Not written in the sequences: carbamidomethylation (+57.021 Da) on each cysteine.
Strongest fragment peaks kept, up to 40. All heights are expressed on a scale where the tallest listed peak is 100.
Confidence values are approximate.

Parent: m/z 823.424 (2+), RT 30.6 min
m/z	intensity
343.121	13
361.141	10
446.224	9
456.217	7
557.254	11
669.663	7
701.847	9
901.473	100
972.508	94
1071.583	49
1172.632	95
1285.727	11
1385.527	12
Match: TGDSITVAPAQTLTDR
Match confidence: 90%
Formula: C68H116N20O27
Theoretical neutral mass: 1644.8319 Da
Bond coverage: 5 of 15
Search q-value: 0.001
Precursor neutral mass: 1644.833 Da
Order not shown by the fragments: T1-S4, P9-R16
Peak labels: {"343.121": "b4-18", "361.141": "b4", "456.217": "b5-18", "557.254": "b6-18", "901.473": "y8", "972.508": "y9", "1071.583": "y10", "1172.632": "y11", "1285.727": "y12"}

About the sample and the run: The sample comes from Arabidopsis thaliana. Protein digestion was performed with trypsin. Spectrometer: Q Exactive.